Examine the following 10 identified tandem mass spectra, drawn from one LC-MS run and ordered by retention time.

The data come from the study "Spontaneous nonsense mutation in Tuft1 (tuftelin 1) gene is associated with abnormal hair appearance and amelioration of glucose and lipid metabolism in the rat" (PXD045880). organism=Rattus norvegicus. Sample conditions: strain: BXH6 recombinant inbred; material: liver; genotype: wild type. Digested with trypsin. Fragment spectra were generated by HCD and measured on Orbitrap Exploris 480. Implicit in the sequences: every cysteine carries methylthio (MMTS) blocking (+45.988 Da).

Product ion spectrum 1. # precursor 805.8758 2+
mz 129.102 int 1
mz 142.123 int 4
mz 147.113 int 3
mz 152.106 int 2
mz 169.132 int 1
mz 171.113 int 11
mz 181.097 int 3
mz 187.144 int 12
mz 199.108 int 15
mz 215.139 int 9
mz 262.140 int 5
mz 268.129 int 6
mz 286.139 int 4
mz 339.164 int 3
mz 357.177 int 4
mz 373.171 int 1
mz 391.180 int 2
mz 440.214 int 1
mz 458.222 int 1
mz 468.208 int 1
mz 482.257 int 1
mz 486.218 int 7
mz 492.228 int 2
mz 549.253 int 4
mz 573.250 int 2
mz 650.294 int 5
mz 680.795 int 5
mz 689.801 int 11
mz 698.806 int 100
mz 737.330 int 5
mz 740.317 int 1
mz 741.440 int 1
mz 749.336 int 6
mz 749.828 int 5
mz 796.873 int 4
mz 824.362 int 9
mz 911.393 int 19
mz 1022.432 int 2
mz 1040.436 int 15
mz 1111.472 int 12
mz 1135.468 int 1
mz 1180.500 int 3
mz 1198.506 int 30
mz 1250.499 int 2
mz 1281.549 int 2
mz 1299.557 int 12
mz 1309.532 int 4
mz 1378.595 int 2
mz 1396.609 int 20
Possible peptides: {"LTPTSAESSSTGTEDK": "99%"}
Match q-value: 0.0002
Assigned peaks: 698.806 = y14++, 1198.506 = y12, 1396.609 = y14, 911.393 = y9, 1040.436 = y10, 199.108 = internal-TP, 1299.557 = y13, 1111.472 = y11, 187.144 = a2, 689.801 = y14-H2O++, 171.113 = internal-TP-CO, 215.139 = b2, 824.362 = y8, 486.218 = internal-PTSAE, 749.336 = y15++, 268.129 = internal-PTS-H2O, 737.330 = y7, 650.294 = y6, 262.140 = y2, 796.873 = precursor-H2O++, 357.177 = internal-PTSA, 286.139 = internal-PTS, 549.253 = y5, 181.097 = internal-TP-H2O, 147.113 = y1, 1180.500 = y12-H2O, 1281.549 = y13-H2O, 573.250 = internal-PTSAES, 391.180 = y3, 492.228 = y4, 1378.595 = y14-H2O, 1022.432 = y10-H2O, 373.171 = y3-H2O, 129.102 = y1-H2O, 740.317 = y15-H2O++, 482.257 = b5-H2O

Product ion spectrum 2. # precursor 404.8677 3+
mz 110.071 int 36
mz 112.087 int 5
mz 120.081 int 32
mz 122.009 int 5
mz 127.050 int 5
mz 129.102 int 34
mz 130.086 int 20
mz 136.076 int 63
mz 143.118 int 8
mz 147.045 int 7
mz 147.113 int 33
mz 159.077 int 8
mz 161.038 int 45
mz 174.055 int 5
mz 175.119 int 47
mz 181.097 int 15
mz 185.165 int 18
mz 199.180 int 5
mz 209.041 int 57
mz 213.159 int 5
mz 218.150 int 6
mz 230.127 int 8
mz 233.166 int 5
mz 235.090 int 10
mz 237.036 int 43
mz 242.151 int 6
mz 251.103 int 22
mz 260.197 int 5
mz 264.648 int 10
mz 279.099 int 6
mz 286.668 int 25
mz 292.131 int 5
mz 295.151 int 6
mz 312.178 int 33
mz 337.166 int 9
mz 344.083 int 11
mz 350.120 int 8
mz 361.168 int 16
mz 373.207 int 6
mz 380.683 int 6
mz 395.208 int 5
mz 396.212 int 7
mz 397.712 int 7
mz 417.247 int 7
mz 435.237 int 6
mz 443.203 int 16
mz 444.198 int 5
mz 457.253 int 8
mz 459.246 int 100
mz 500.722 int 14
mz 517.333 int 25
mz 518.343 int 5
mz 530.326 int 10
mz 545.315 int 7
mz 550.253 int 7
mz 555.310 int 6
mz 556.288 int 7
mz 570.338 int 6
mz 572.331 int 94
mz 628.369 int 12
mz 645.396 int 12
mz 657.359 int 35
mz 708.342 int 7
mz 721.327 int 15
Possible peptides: {"IVCGHPEGGGLK": "99%"}
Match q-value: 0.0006
Assigned peaks: 110.071 = imm H, 657.359 = y7, 129.102 = y1-H2O, 147.113 = y1, 130.086 = y1-NH3, 185.165 = a2, 500.722 = y10++, 550.253 = y11++, 397.712 = y8++, 213.159 = b2, 260.197 = y2

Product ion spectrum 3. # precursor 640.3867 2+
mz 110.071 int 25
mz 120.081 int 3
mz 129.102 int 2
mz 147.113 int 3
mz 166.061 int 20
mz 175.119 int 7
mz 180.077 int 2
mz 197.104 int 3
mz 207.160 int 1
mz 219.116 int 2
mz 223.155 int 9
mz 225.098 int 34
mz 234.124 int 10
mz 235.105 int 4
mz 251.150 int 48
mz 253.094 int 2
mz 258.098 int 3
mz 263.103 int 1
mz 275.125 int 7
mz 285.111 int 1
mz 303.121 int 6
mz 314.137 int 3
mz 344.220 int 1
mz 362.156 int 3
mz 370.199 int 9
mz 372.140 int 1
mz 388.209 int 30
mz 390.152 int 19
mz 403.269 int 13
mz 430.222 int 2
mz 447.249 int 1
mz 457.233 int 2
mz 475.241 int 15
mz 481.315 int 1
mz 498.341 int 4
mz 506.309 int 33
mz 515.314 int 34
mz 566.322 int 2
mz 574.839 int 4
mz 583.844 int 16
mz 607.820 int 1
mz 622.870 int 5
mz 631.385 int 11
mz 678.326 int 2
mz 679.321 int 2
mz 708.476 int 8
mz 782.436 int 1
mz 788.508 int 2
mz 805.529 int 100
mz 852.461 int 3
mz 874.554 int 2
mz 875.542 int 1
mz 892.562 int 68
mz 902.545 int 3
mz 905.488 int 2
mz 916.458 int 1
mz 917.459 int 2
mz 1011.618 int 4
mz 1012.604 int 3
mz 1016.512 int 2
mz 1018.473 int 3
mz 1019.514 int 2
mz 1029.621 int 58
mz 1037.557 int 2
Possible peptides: {"IHHSPPLPILR": "99%"}
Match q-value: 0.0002
Assigned peaks: 805.529 = y7, 892.562 = y8, 1029.621 = y9, 251.150 = b2, 515.314 = y9++, 225.098 = internal-HS, 506.309 = y9-H2O++, 388.209 = b3, 110.071 = imm H, 583.844 = y10++, 475.241 = b4, 403.269 = y7++, 631.385 = precursor-H2O++, 370.199 = b3-H2O, 223.155 = a2, 708.476 = y6, 275.125 = internal-HH, 175.119 = y1, 498.341 = y4, 574.839 = y10-H2O++, 1011.618 = y9-H2O, 362.156 = internal-HHS, 197.104 = internal-HS-CO, 457.233 = b4-H2O, 788.508 = y7-NH3, 874.554 = y8-H2O, 875.542 = y8-NH3, 447.249 = a4, 782.436 = b7, 481.315 = y4-NH3

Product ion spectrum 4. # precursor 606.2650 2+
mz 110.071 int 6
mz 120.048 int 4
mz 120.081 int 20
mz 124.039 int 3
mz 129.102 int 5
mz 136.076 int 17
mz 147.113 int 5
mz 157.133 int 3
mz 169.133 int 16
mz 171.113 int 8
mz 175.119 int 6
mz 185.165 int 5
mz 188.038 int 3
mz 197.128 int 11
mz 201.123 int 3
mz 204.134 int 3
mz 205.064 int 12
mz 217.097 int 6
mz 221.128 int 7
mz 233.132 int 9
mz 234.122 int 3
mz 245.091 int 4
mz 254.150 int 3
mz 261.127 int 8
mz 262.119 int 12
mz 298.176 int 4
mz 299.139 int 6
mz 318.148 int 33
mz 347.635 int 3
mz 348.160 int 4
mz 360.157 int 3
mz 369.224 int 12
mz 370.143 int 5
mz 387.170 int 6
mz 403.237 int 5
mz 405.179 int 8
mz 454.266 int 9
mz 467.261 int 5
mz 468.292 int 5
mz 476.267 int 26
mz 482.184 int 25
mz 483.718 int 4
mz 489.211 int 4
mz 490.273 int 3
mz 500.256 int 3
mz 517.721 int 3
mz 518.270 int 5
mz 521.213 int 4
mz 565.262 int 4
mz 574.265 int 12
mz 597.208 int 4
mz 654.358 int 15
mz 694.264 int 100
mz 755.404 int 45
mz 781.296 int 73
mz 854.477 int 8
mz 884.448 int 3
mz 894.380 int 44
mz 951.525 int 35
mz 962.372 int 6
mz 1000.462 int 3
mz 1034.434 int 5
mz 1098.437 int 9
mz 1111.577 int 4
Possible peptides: {"LGM[+15.9949]LSPDGTCR": "99%"}
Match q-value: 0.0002
Assigned peaks: 694.264 = y6, 781.296 = y7, 894.380 = y8, 318.148 = b3, 482.184 = y4, 205.064 = internal-GM[+15.9949], 574.265 = precursor-CH4SO++, 1098.437 = y10, 233.132 = internal-M[+15.9949]L-CO, 454.266 = b5-CH4SO, 405.179 = internal-GM[+15.9949]LS, 171.113 = b2, 261.127 = internal-M[+15.9949]L, 175.119 = y1, 1034.434 = y10-CH4SO, 348.160 = internal-M[+15.9949]LS, 597.208 = y5, 298.176 = internal-LSP, 489.211 = y9-CH4SO++, 521.213 = y9++, 254.150 = b3-CH4SO, 201.123 = internal-LS, 347.635 = y6++, 500.256 = b5-H2O
Further peaks fit a co-eluting peptide: FNPVTGEVPPR (2+), giving 262.119 = b2, 369.224 = y3, 468.292 = y4, 654.358 = y6, 755.404 = y7, 854.477 = y8, 951.525 = y9

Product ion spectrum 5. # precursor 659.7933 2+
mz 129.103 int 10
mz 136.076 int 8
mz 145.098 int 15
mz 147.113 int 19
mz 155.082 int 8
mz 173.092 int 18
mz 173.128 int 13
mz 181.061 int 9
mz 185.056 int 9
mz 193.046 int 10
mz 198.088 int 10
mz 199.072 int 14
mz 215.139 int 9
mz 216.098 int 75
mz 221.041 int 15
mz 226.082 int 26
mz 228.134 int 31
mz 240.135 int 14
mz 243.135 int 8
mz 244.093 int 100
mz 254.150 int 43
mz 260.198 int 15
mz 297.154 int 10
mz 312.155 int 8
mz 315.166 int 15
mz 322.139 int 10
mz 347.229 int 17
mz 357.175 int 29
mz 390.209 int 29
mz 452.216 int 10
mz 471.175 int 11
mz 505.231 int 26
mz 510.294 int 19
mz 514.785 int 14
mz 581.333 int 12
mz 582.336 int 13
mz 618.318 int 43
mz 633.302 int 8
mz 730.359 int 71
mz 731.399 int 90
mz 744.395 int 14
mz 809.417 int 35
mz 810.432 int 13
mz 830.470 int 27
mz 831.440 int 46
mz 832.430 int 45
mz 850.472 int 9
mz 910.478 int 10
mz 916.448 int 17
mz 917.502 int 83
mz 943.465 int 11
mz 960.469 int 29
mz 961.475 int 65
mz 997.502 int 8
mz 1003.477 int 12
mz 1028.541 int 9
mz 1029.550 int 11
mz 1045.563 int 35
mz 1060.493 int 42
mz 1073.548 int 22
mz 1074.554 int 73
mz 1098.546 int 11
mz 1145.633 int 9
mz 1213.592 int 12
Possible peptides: {"CATSTPAFFAEK": "90%"}
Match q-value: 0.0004
Assigned peaks: 809.417 = y7, 147.113 = y1, 221.041 = b2, 1098.546 = y10, 129.103 = y1-H2O, 910.478 = y8, 193.046 = a2, 997.502 = y9
Further peaks fit a co-eluting peptide: ATVQSVLLDSAGR (2+), giving 173.092 = b2, 390.209 = y4, 618.318 = y6, 830.470 = y8, 917.502 = y9, 1045.563 = y10

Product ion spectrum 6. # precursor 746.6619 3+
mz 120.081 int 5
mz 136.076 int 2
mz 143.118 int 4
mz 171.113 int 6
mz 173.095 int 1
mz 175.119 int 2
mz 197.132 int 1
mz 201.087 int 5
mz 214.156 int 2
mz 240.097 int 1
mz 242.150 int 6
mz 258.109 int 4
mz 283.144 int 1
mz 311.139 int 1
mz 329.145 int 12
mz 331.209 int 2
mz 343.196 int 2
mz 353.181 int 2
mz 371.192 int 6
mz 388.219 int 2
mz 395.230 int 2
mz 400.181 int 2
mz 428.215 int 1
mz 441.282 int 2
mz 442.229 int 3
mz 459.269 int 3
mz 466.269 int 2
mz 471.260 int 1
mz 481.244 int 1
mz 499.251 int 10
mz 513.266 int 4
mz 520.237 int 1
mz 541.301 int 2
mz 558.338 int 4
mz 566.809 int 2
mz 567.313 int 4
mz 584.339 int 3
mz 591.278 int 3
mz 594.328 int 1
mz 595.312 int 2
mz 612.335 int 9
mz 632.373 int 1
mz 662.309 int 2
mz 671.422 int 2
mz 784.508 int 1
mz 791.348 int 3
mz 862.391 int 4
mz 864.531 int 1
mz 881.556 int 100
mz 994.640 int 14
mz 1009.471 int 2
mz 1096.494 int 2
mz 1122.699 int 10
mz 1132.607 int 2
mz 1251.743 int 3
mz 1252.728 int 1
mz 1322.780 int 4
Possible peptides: {"FYNSEMEQLSFAEAAEESR": "90%"}
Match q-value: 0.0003
Assigned peaks: 120.081 = imm F, 862.391 = y8, 791.348 = y7, 591.278 = y5, 662.309 = y6, 1096.494 = y10, 175.119 = y1, 136.076 = imm Y, 283.144 = a2, 311.139 = b2, 520.237 = y4
Further peaks fit a co-eluting peptide: AVAEQIPLLVQGVR (2+), giving 171.113 = b2, 242.150 = b3, 331.209 = y3, 371.192 = b4, 459.269 = y4, 499.251 = b5, 558.338 = y5, 612.335 = b6, 671.422 = y6, 784.508 = y7, 881.556 = y8, 994.640 = y9, 1122.699 = y10, 1251.743 = y11, 1322.780 = y12

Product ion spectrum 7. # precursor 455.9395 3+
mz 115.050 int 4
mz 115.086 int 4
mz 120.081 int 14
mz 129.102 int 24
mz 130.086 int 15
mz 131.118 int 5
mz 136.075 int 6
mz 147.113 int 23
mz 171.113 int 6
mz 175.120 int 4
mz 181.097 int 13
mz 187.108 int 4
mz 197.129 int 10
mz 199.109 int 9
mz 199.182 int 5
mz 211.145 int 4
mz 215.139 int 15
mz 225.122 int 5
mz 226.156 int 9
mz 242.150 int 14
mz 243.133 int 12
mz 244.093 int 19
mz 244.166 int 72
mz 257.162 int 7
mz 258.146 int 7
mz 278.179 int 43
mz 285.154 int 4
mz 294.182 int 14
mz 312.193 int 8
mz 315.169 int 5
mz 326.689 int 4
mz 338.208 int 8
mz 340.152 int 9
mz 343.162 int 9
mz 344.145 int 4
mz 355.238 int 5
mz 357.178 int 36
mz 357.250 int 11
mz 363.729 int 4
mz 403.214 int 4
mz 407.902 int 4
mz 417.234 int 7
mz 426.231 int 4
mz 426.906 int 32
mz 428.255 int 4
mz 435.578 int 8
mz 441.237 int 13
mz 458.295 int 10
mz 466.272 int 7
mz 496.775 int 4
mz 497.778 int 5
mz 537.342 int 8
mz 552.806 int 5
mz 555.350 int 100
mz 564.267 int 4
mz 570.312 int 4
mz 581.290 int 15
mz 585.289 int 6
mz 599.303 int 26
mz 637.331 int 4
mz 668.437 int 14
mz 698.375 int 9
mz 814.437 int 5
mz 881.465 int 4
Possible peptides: {"EILQDVLPTLPK": "99%"}
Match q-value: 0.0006
Assigned peaks: 555.350 = y5, 244.166 = y2, 278.179 = y5++, 357.178 = internal-LQD, 599.303 = b5, 129.102 = y1-H2O, 147.113 = y1, 244.093 = internal-QD, 130.086 = y1-NH3, 581.290 = b5-H2O, 215.139 = a2, 242.150 = internal-LQ, 294.182 = internal-LPT-H2O, 668.437 = y6, 181.097 = internal-PT-H2O, 243.133 = b2, 357.250 = y3, 458.295 = y4, 226.156 = y2-H2O, 698.375 = b6, 199.109 = internal-PT, 343.162 = internal-QDV, 312.193 = internal-LPT, 537.342 = y5-H2O, 338.208 = b3-H2O, 466.272 = b4-H2O, 171.113 = internal-PT-CO, 225.122 = b2-H2O, 211.145 = internal-LP

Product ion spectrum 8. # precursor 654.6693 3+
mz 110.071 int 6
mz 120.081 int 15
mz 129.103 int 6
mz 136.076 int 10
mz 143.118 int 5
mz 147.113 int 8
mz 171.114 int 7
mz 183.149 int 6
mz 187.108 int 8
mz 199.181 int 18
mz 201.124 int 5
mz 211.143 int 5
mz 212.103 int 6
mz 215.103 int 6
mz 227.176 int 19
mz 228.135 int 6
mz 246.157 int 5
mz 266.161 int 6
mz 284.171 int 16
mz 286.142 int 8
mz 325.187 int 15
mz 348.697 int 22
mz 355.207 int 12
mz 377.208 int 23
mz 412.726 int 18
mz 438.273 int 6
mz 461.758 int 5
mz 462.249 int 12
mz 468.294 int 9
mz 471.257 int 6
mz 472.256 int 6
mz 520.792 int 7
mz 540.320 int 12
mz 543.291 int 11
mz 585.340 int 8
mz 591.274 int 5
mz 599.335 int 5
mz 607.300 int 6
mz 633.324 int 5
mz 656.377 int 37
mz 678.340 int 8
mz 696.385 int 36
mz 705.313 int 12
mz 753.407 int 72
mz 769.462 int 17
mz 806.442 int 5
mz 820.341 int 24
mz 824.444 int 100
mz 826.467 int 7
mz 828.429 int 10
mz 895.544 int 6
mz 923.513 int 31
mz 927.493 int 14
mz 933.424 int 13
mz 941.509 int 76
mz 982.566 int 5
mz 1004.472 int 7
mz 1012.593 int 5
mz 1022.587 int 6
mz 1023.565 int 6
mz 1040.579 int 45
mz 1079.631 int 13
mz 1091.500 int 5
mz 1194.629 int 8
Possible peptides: {"ILLLDMATSALDNESEAR": "90%"}
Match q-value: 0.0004
Assigned peaks: 820.341 = y7, 227.176 = b2, 199.181 = a2, 933.424 = y8, 705.313 = y6, 1004.472 = y9, 246.157 = y2, 591.274 = y5, 1091.500 = y10

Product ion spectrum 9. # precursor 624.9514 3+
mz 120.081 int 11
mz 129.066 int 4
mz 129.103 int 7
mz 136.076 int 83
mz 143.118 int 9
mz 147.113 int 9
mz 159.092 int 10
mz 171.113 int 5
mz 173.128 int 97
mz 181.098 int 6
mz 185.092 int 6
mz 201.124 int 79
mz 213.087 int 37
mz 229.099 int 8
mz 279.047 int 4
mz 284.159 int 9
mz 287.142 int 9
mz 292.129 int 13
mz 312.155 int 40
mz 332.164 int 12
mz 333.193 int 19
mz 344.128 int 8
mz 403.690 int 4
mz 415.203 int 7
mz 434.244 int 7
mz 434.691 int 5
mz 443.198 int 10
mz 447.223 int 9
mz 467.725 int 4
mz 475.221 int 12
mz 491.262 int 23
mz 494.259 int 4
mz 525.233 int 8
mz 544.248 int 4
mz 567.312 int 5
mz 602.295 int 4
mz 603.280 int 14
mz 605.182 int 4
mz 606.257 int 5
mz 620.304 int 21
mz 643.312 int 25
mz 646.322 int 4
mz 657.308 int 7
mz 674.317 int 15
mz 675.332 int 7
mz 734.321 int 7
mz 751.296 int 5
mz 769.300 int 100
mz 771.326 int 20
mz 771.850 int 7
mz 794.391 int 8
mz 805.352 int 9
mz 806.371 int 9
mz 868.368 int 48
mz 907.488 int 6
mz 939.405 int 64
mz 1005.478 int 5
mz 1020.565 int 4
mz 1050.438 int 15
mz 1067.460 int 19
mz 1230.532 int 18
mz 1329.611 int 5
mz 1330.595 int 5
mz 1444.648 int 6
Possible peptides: {"SLMPDVYQAVCEGTWK": "99%"}
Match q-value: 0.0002
Assigned peaks: 769.300 = y6, 173.128 = a2, 136.076 = imm Y, 201.124 = b2, 939.405 = y8, 868.368 = y7, 312.155 = internal-PDV, 213.087 = internal-PD, 643.312 = b6, 491.262 = y4, 620.304 = y5, 1067.460 = y9, 333.193 = y2, 1230.532 = y10, 674.317 = internal-PDVYQA, 1050.438 = y9-NH3, 603.280 = y5-NH3, 292.129 = internal-YQ, 475.221 = internal-PDVY, 332.164 = b3, 159.092 = imm W, 443.198 = internal-MPDV, 806.371 = b7, 147.113 = y1, 143.118 = internal-AV-CO, 229.099 = internal-MP, 525.233 = y9-H2O++, 344.128 = internal-MPD, 434.244 = y3, 129.103 = y1-H2O, 185.092 = internal-PD-CO, 1444.648 = y12, 1005.478 = b9, 171.113 = internal-AV, 751.296 = y6-H2O, 1329.611 = y11, 434.691 = y7++, 279.047 = internal-CE, 602.295 = y5-H2O, 544.248 = b5

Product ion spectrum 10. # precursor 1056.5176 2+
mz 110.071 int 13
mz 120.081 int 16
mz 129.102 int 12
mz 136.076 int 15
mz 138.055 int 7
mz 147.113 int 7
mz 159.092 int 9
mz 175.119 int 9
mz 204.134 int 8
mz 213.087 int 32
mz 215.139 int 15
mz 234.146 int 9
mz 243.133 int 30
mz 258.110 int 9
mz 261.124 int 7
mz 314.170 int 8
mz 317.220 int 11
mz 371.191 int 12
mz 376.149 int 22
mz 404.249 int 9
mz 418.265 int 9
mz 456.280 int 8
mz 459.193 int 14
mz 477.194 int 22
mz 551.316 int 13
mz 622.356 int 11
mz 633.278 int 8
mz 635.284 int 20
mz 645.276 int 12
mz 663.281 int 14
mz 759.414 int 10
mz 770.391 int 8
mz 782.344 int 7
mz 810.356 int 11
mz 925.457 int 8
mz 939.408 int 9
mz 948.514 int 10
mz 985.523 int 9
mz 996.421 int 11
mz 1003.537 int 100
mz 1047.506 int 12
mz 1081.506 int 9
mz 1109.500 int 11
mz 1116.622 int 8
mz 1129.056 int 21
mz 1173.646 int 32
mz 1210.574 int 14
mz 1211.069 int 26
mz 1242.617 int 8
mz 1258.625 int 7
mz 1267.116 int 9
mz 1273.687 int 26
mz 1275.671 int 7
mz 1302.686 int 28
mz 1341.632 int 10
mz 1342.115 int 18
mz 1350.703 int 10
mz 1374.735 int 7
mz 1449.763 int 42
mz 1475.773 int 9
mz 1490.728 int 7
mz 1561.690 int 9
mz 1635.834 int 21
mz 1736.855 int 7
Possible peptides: {"PDYTWFEGIPFHAFGISK": "99%"}
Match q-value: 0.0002
Assigned peaks: 1003.537 = y9, 1449.763 = y13, 1173.646 = y11, 213.087 = b2, 1302.686 = y12, 477.194 = b4, 376.149 = b3, 1635.834 = y14, 635.284 = a5, 120.081 = imm F, 136.076 = imm Y, 663.281 = b5, 459.193 = b4-H2O, 551.316 = y5, 110.071 = imm H, 645.276 = b5-H2O, 129.102 = y1-H2O, 1047.506 = precursor-H2O++, 1109.500 = b9, 996.421 = b8, 810.356 = b6, 622.356 = y6, 759.414 = y7, 234.146 = y2, 404.249 = y4, 159.092 = imm W, 1081.506 = a9, 985.523 = y9-H2O, 1561.690 = b13, 1116.622 = y10, 147.113 = y1, 1736.855 = y15